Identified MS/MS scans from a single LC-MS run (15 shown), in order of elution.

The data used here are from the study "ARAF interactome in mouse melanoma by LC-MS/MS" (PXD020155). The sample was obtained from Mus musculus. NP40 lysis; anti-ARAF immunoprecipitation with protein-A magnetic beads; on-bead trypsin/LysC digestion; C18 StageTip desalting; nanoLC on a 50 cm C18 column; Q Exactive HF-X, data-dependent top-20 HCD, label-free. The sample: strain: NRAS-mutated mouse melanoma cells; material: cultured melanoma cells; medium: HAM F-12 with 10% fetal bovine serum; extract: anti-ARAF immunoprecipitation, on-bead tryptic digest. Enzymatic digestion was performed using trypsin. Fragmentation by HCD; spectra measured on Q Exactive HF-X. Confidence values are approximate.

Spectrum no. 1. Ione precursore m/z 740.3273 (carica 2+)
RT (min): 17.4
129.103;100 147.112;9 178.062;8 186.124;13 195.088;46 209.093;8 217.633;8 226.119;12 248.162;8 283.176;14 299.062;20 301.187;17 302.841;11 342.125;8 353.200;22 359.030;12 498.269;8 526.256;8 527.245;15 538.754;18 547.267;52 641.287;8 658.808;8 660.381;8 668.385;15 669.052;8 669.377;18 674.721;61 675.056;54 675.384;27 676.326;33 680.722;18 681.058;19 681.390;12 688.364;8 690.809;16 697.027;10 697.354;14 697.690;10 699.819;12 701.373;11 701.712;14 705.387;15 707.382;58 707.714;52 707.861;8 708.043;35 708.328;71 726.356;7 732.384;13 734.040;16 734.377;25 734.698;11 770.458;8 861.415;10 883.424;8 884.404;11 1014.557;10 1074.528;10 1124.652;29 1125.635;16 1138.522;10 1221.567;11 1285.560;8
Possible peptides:
1. GHM(+15.99)NYEGPGM(+15.99)ARK	90%
Modifications: oxidation on M3 and oxidation on M10; Calculated monoisotopic mass: 1478.6395 Da; Protein match: Serine/threonine-protein kinase WNK1 (Wnk1, P83741)
Fragment ions:
| m/z | ion |
|---|---|
| 129.10 | y1-H2O |
| 708.33 | precursor-CH4SO^2 |
| 195.09 | b2 |
| 668.39 | y7-CH4SO |
| 732.38 | y7 |
| 1221.57 | y11-CH4SO |
| 861.42 | y8 |
| 1138.52 | y10 |
| 1074.53 | y10-CH4SO |
| 147.11 | y1 |
| 342.13 | b3 |
| 1285.56 | y11 |

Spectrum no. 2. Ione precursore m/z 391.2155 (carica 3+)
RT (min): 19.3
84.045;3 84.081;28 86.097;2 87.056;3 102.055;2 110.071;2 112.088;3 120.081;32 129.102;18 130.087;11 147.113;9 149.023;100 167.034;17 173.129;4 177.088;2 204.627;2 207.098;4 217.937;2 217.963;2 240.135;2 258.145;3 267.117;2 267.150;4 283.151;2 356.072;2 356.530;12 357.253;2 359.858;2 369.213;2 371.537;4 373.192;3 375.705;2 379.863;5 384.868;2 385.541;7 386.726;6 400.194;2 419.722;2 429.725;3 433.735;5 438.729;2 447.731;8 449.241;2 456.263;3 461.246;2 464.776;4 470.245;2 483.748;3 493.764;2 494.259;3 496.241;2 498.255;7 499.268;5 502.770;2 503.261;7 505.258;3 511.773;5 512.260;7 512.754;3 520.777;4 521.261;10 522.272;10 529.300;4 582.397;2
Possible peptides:
1. NERPPRFQK	99%
Modifications: none; Calculated monoisotopic mass: 1170.6258 Da; Protein match: Tudor domain-containing protein 3 (Tdrd3, Q91W18)
Fragment ions:
| m/z | ion |
|---|---|
| 120.08 | Imm-F |
| 84.08 | Imm-K-NH3 |
| 129.10 | y1-H2O |
| 130.09 | y1-NH3 |
| 147.11 | y1 |
| 385.54 | precursor-NH3^3 |
| 386.73 | y6^2 |
| 520.78 | y8-NH3^2 |
| 529.30 | y8^2 |
| 464.78 | y7^2 |
| 87.06 | a1 |
| 112.09 | Imm-R-NH3 |
| 84.05 | Imm-E-H2O |
| 456.26 | y7-NH3^2 |
| 258.15 | y2-NH3 |
| 102.06 | Imm-E |
| 400.19 | b3 |
| 375.71 | b6^2 |
| 449.24 | b7^2 |

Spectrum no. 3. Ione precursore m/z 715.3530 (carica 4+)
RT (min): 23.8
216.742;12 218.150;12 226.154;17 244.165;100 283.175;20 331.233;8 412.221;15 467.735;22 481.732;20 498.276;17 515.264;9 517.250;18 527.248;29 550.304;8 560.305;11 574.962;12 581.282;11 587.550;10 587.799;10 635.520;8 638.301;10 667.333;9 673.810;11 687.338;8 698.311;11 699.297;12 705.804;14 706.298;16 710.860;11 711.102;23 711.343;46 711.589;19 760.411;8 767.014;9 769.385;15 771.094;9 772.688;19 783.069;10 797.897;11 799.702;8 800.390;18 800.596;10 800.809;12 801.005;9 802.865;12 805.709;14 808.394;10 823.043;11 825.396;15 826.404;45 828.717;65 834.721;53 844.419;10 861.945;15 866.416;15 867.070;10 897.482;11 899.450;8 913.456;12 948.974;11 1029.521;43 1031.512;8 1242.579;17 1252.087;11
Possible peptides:
1. RSVSHGSNHAQNAEEQRNEPSVSIPK	90%
Modifications: none; Calculated monoisotopic mass: 2857.3815 Da; Protein match: Protein PRRC2C (Prrc2c, Q3TLH4)
Fragment ions:
| m/z | ion |
|---|---|
| 244.17 | y2 |
| 834.72 | b23^3 |
| 711.10 | precursor-NH3^4 |
| 481.73 | b9^2 |
| 772.69 | b21^3 |
| 517.25 | b10^2 |
| 1242.58 | b23-H2O^2 |
| 226.15 | y2-H2O |
| 825.40 | b8 |
| 805.71 | b22^3 |
| 913.46 | y16^2 |
| 802.87 | b15^2 |
| 948.97 | y17^2 |
| 581.28 | b11^2 |
| 638.30 | b12^2 |

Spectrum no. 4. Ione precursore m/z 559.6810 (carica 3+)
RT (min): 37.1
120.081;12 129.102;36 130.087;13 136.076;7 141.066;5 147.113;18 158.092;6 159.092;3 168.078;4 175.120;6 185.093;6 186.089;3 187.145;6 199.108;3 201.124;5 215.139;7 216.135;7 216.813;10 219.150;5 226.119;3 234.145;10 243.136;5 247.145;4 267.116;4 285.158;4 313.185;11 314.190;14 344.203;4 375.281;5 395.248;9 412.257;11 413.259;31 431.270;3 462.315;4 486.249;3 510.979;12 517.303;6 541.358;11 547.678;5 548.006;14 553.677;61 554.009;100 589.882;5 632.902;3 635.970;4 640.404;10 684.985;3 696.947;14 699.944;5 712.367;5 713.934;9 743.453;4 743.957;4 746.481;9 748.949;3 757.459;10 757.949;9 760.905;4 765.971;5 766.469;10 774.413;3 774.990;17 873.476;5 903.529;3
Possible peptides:
1. QGVLTHGRVRLLLSK	99%
Modifications: none; Calculated monoisotopic mass: 1676.0210 Da; Protein match: Small ribosomal subunit protein eS6 (Rps6, P62754)
Fragment ions:
| m/z | ion |
|---|---|
| 554.01 | precursor-NH3^3 |
| 553.68 | precursor-H2O^3 |
| 129.10 | y1-H2O |
| 147.11 | y1 |
| 774.99 | y14^2 |
| 696.95 | y12^2 |
| 130.09 | y1-NH3 |
| 757.46 | b14-NH3^2 |
| 234.15 | y2 |
| 766.47 | y14-NH3^2 |
| 640.40 | y11^2 |
| 713.93 | b13-NH3^2 |
| 746.48 | y13^2 |
| 216.14 | y2-H2O |
| 215.14 | int(LT) |
| 158.09 | a2 |
| 187.15 | int(LT-CO) |
| 765.97 | b14^2 |
| 201.12 | int(LS) |
| 589.88 | y10^2 |
| 168.08 | b2-H2O |
| 285.16 | b3 |
| 186.09 | b2 |

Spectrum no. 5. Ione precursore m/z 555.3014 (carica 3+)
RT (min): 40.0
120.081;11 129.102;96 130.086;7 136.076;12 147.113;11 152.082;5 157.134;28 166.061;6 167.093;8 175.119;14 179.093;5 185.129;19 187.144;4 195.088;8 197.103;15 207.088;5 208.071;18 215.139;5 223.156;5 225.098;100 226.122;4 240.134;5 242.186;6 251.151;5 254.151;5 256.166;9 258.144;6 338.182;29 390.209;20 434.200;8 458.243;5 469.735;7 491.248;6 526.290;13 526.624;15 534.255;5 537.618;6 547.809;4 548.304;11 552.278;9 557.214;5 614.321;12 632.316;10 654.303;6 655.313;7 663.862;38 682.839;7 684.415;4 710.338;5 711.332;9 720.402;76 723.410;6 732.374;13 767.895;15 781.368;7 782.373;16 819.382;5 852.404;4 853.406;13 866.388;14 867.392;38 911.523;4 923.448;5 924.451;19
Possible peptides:
1. SHLVDPQILRDQSR	90%
Modifications: none; Calculated monoisotopic mass: 1662.8802 Da; Protein match: Inactive tyrosine-protein kinase PEAK1 (Peak1, Q69Z38)
Fragment ions:
| m/z | ion |
|---|---|
| 225.10 | b2 |
| 720.40 | y12^2 |
| 663.86 | y11^2 |
| 338.18 | b3 |
| 390.21 | y3 |
| 197.10 | a2 |
| 526.62 | y13^3 isotope |
| 175.12 | y1 |
| 526.29 | y13^3 |
| 614.32 | y10^2 |
| 548.30 | y9-NH3^2 |
| 552.28 | b5 |
| 723.41 | int(PQILRD) |
| 207.09 | b2-H2O |
| 547.81 | y9-H2O^2 |

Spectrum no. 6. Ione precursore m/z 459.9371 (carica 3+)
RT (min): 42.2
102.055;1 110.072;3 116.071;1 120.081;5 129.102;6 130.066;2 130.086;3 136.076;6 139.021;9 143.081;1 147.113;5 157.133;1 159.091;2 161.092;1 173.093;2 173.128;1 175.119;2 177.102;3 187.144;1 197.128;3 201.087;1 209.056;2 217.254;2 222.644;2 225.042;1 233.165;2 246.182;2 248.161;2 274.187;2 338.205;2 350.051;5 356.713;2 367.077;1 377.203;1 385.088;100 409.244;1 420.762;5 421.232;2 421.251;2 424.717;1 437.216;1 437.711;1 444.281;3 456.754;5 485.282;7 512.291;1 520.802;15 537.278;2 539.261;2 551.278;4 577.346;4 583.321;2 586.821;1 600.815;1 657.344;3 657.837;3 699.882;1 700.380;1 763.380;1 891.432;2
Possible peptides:
1. (-17.03)-QLLAEGINRPRK	90%
Modifications: cyclisation to pyroglutamate on the N-terminus; Calculated monoisotopic mass: 1376.7888 Da; Protein match: DNA topoisomerase 3-beta-1 (Top3b, Q9Z321)
Fragment ions:
| m/z | ion |
|---|---|
| 520.80 | y9^2 |
| 485.28 | y8^2 |
| 129.10 | y1-H2O |
| 420.76 | y7^2 |
| 147.11 | y1 |
| 577.35 | y10^2 |
| 130.09 | y1-NH3 |
| 197.13 | a2 |
| 338.21 | b3 |
| 512.29 | y9-NH3^2 |
| 409.24 | b4 |
| 102.06 | Imm-E |

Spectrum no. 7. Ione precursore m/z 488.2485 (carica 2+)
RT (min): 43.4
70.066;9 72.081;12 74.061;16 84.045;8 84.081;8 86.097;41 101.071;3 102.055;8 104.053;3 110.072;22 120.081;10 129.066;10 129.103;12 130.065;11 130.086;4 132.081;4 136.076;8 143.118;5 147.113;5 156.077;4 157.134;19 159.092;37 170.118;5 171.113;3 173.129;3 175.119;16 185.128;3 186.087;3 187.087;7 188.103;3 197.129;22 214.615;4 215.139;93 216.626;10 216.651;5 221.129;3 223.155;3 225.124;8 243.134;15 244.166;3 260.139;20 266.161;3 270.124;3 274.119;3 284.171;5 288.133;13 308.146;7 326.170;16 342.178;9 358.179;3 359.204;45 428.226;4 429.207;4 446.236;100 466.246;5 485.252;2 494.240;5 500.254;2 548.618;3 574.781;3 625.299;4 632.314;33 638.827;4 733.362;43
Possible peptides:
1. EITWSPSR	99%
Modifications: none; Calculated monoisotopic mass: 974.4821 Da; Protein match: HECT domain E3 ubiquitin protein ligase 4 (Hectd4, E9Q2E4)
Fragment ions:
| m/z | ion |
|---|---|
| 446.24 | y4 |
| 215.14 | a2 |
| 359.20 | y3 |
| 733.36 | y6 |
| 86.10 | Imm-L/I |
| 159.09 | Imm-W |
| 632.31 | y5 |
| 260.14 | int(TW-CO) |
| 326.17 | b3-H2O |
| 74.06 | Imm-T |
| 175.12 | y1 |
| 243.13 | b2 |
| 288.13 | int(TW) |
| 342.18 | y3-NH3 |
| 70.07 | Imm-P |
| 225.12 | b2-H2O |
| 84.05 | Imm-E-H2O |
| 102.06 | a1 |
| 308.15 | y5-NH3^2 |
| 429.21 | y4-NH3 |
| 214.62 | y4-H2O^2 |
| 428.23 | y4-H2O |
| 270.12 | int(TW-H2O) |
| 274.12 | int(WS) |
| 358.18 | y6-H2O^2 |

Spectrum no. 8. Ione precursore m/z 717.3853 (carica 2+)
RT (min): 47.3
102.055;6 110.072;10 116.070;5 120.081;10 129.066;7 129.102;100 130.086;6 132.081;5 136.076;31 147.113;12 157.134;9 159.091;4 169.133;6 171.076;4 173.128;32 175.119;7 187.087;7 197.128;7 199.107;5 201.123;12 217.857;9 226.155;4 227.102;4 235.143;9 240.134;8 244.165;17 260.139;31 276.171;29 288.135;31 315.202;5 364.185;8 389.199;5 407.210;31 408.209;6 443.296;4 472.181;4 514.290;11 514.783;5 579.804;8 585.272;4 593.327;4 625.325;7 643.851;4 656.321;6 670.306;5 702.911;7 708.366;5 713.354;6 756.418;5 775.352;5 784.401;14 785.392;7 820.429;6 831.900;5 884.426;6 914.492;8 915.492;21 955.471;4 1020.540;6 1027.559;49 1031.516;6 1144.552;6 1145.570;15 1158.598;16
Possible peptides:
1. FKMPEMNIKAPK	99%
Modifications: none; Calculated monoisotopic mass: 1432.7571 Da; Protein match: AHNAK nucleoprotein (Ahnak, E9Q616)
Fragment ions:
| m/z | ion |
|---|---|
| 129.10 | y1-H2O |
| 1027.56 | y9 |
| 407.21 | b3 |
| 276.17 | b2 |
| 244.17 | y2 |
| 1158.60 | y10 |
| 147.11 | y1 |
| 120.08 | Imm-F |
| 579.80 | y10^2 |
| 130.09 | y1-NH3 |
| 102.06 | Imm-E |
| 389.20 | b3-H2O |
| 315.20 | y3 |
| 585.27 | int(PEMNI) |
| 443.30 | y4 |
| 226.16 | y2-H2O |
| 643.85 | y11^2 |

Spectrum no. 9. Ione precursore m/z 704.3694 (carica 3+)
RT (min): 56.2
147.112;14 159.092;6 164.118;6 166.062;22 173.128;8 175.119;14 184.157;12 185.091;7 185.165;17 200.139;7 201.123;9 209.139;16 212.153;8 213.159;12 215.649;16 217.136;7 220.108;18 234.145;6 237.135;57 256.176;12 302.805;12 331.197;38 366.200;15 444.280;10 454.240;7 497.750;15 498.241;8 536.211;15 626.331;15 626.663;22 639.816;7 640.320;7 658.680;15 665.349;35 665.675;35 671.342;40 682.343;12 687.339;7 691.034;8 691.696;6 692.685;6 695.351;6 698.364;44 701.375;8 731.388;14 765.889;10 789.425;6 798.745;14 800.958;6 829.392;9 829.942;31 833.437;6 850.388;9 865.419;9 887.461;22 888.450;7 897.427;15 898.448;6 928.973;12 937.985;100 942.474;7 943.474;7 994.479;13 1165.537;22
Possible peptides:
1. VHTDKEESLLLDWDRVR	99%
Modifications: none; Calculated monoisotopic mass: 2110.0807 Da; Protein match: DNA topoisomerase 3-beta-1 (Top3b, Q9Z321)
Fragment ions:
| m/z | ion |
|---|---|
| 937.99 | y15^2 |
| 237.14 | b2 |
| 698.36 | precursor-H2O^3 |
| 671.34 | y16^3 |
| 829.94 | y13^2 |
| 887.46 | y14^2 |
| 209.14 | a2 |
| 215.65 | y3^2 |
| 366.20 | y5^2 |
| 731.39 | y5 |
| 175.12 | y1 |
| 256.18 | y2-H2O |
| 682.34 | b12-NH3^2 |
| 928.97 | y15-H2O^2 |
| 765.89 | y12^2 |
| 829.39 | y6-NH3 |
| 701.38 | y11^2 |
| 943.47 | y7-NH3 isotope |
| 942.47 | y7-NH3 |
| 159.09 | Imm-W |

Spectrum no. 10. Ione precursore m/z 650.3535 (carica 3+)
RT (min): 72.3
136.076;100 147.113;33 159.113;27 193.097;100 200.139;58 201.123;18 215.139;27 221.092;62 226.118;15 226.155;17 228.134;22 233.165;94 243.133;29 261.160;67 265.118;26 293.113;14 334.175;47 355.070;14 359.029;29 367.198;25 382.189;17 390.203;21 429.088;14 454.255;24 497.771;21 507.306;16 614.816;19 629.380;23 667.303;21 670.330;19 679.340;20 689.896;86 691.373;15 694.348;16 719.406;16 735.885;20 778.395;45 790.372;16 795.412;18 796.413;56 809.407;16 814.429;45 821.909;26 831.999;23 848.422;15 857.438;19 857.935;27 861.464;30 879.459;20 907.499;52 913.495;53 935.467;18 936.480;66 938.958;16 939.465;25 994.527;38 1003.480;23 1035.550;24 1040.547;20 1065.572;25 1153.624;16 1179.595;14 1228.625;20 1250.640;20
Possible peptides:
1. NLDIDPKLQEYLGKFR	90%
Modifications: none; Calculated monoisotopic mass: 1948.0418 Da; Protein match: La-related protein 1 (Larp1, Q6ZQ58)
Fragment ions:
| m/z | ion |
|---|---|
| 136.08 | Imm-Y |
| 689.90 | y11^2 |
| 200.14 | a2 |
| 796.41 | b7 |
| 814.43 | b14^2 |
| 778.40 | b7-H2O |
| 861.46 | y14^2 |
| 228.13 | b2 |
| 390.20 | b7-NH3^2 |
| 879.46 | b15-NH3^2 |
| 1040.55 | y8 |
| 507.31 | y4 |
| 1153.62 | y9 |
Probable second peptide in the scan: GYIFLEYASPAHAVDAVKNADGYK (4+), giving y1 147.11, b2 221.09, b3 334.18, y3 367.20, y6 667.30, y11 1179.60, y12 1250.64

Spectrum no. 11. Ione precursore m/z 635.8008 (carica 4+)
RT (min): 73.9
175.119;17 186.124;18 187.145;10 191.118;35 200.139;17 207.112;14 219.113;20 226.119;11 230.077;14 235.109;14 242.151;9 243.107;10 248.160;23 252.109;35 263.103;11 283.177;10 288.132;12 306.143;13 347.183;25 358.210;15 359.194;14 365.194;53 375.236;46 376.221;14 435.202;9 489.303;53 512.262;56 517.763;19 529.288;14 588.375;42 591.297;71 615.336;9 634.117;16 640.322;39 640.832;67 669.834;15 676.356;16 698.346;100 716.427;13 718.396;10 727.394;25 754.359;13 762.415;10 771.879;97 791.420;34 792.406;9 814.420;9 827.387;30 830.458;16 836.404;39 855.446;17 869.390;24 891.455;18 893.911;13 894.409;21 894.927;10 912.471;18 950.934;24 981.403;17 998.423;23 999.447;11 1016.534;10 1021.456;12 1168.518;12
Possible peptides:
1. HNIFQNDEFDVFSRDSVDLSR	99%
Modifications: none; Calculated monoisotopic mass: 2539.1728 Da; Protein match: Activating signal cointegrator 1 complex subunit 2 (Ascc2, Q91WR3)
Fragment ions:
| m/z | ion |
|---|---|
| 698.35 | y12^2 |
| 771.88 | y13^2 |
| 591.30 | y10^2 |
| 640.83 | y11^2 |
| 512.26 | b4 |
| 365.19 | b3 |
| 375.24 | y3 |
| 836.40 | y14^2 |
| 640.32 | b5 |
| 252.11 | b2 |
| 827.39 | y14-H2O^2 |
| 347.18 | b3-H2O |
| 950.93 | y16^2 |
| 869.39 | b7 |
| 998.42 | b8 |
| 894.41 | y15^2 isotope |
| 517.76 | y9^2 |
| 175.12 | y1 |
| 981.40 | b8-NH3 |
| 676.36 | y6 |
| 358.21 | y3-NH3 |
| 207.11 | int(FS-CO) |
| 235.11 | int(FS) |
| 230.08 | int(ND) |
| 893.91 | y15^2 |
| 754.36 | b6 |
| 263.10 | int(FD) |
| 243.11 | int(QN) |
| 435.20 | b7^2 |

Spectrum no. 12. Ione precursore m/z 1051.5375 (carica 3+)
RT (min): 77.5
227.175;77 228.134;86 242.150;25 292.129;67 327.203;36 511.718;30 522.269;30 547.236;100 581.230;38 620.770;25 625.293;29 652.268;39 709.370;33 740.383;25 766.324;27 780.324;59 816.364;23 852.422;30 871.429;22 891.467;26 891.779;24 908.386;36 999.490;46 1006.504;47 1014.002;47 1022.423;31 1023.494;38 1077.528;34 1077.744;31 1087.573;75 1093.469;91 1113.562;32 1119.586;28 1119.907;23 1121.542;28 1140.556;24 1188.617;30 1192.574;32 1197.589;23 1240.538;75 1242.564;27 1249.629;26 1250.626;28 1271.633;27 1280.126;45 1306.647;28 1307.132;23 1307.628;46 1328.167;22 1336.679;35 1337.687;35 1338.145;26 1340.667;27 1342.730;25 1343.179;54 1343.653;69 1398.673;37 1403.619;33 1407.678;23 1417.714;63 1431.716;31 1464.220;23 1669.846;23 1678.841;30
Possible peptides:
1. LLIQAGYDVNIKDYDGWTPLHAAAHWGK	90%
Modifications: none; Calculated monoisotopic mass: 3151.5880 Da; Protein match: Protein phosphatase 1 regulatory subunit 12A (Ppp1r12a, Q9DBR7)
Fragment ions:
| m/z | ion |
|---|---|
| 227.18 | b2 |
| 1087.57 | b10 |
| 1307.63 | y23^2 |
| 1398.67 | y25-NH3^2 |
| 1431.72 | y13 |
| 1188.62 | y11 |
| 852.42 | b15-H2O^2 |
| 740.38 | y7 |
| 1197.59 | y21^2 |

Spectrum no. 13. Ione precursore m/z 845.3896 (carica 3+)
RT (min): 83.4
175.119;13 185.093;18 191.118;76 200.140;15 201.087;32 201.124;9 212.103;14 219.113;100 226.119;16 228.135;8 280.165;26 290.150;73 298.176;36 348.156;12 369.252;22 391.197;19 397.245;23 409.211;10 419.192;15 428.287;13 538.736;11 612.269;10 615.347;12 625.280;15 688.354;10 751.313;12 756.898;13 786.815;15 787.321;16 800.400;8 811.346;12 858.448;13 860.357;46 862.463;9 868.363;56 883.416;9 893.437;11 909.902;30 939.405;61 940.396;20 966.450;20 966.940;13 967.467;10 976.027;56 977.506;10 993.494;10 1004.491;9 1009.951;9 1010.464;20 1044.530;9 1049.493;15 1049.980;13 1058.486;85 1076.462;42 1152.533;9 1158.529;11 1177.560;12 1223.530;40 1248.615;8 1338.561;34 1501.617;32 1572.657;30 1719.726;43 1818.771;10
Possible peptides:
1. AFAEPSLVFAYDFHAGGETMMSR	99%
Modifications: none; Calculated monoisotopic mass: 2533.1406 Da; Protein match: PAN2-PAN3 deadenylation complex subunit Pan3 (Pan3, Q640Q5)
Fragment ions:
| m/z | ion |
|---|---|
| 219.11 | b2 |
| 1058.49 | y19^2 |
| 191.12 | a2 |
| 290.15 | b3 |
| 939.41 | y9 |
| 868.36 | y8 |
| 1719.73 | y15 |
| 1076.46 | y10 |
| 1223.53 | y11 |
| 298.18 | int(PSL) |
| 1338.56 | y12 |
| 1501.62 | y13 |
| 201.09 | int(AE) |
| 909.90 | y16^2 |
| 1572.66 | y14 |
| 280.17 | int(PSL-H2O) |
| 397.25 | int(PSLV) |
| 966.45 | y17^2 |
| 391.20 | a4 |
| 185.09 | int(PS) |
| 419.19 | b4 |
| 625.28 | y5 |
| 1049.98 | y19-NH3^2 |
| 175.12 | y1 |
| 348.16 | int(FAE) |
| 811.35 | y7 |
| 751.31 | y13^2 |
| 615.35 | int(PSLVFA) |
| 1158.53 | y21^2 |
| 538.74 | y10^2 |
| 612.27 | y11^2 |
| 1009.95 | y18^2 |
| 201.12 | int(SL) |

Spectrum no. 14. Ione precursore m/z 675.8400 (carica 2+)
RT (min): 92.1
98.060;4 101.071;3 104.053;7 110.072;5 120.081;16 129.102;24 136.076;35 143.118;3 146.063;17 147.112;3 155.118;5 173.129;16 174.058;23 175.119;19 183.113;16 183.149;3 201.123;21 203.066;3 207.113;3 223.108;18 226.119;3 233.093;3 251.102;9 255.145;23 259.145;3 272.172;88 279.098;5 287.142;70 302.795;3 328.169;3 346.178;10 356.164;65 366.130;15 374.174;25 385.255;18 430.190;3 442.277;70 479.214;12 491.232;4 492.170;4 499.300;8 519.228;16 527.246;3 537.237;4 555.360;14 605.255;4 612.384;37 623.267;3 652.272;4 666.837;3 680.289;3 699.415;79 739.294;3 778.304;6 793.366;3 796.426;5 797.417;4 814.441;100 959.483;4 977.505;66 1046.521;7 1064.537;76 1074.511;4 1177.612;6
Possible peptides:
1. (+42.01)-MLSYDSGIGLPR	99%
Modifications: acetylation on the N-terminus; Calculated monoisotopic mass: 1349.6649 Da; Protein match: Ataxin 2-like (Atxn2l, Q3TGG2)
Fragment ions:
| m/z | ion |
|---|---|
| 814.44 | y8 |
| 272.17 | y2 |
| 699.42 | y7 |
| 1064.54 | y10 |
| 442.28 | y4 |
| 287.14 | b2 |
| 977.51 | y9 |
| 356.16 | b3-H2O |
| 612.38 | y6 |
| 136.08 | Imm-Y |
| 374.17 | b3 |
| 255.15 | y2-NH3 |
| 174.06 | b1 |
| 201.12 | int(LS) |
| 175.12 | y1 |
| 385.26 | y3 |
| 223.11 | int(SY-CO) |
| 146.06 | a1 |
| 183.11 | int(LS-H2O) |
| 173.13 | int(LS-CO) |
| 519.23 | b4-H2O |
| 366.13 | int(SYD) |
| 555.36 | y5 |
| 479.21 | int(LSYD) |
| 346.18 | a3 |
| 251.10 | int(SY) |
| 104.05 | Imm-M |
| 1046.52 | y10-H2O |
| 1177.61 | y11 |
| 778.30 | b7-H2O |
| 279.10 | int(YD) |
| 796.43 | y8-H2O |
| 797.42 | y8-NH3 |
| 537.24 | b4 |
| 666.84 | precursor-H2O^2 |
| 203.07 | int(DS) |
| 739.29 | b6 |
| 259.15 | a2 |
| 233.09 | int(SY-H2O) |

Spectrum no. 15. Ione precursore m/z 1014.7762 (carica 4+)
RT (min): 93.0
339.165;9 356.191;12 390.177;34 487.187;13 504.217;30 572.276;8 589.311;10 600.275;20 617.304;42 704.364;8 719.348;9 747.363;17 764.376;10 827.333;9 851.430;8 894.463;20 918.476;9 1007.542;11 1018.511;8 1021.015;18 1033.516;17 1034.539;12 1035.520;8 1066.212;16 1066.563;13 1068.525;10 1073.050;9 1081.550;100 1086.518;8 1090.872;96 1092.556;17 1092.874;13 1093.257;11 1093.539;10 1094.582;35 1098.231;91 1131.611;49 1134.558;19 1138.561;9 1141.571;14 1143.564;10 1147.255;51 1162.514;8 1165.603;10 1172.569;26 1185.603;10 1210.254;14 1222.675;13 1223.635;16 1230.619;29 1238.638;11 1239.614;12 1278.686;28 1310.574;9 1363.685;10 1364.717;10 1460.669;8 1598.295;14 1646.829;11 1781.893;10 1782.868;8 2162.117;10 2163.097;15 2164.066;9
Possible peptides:
1. NFQNIFPPSATLHLSNIPPSVSEDDLKSLFSSNGGVVK	90%
Modifications: none; Calculated monoisotopic mass: 4055.0640 Da; Protein match: Polypyrimidine tract-binding protein 1 (Ptbp1, P17225)
Fragment ions:
| m/z | ion |
|---|---|
| 1081.55 | y21^2 |
| 1098.23 | y32^3 |
| 1147.26 | y33^3 |
| 617.30 | b5 |
| 1094.58 | y11 |
| 390.18 | b3 |
| 504.22 | b4 |
| 600.28 | b5-NH3 |
| 894.46 | y9 |
| 487.19 | b4-NH3 |
| 1222.68 | y12 |
| 356.19 | int(QNI) |
| 1238.64 | y24^2 |
| 1646.83 | y32^2 |
| 1007.54 | y10 |
| 1363.69 | y26^2 |
| 764.38 | b6 |
| 589.31 | a5 |
| 1781.89 | b16 |
| 2162.12 | y21 |
| 1073.05 | y21-NH3^2 |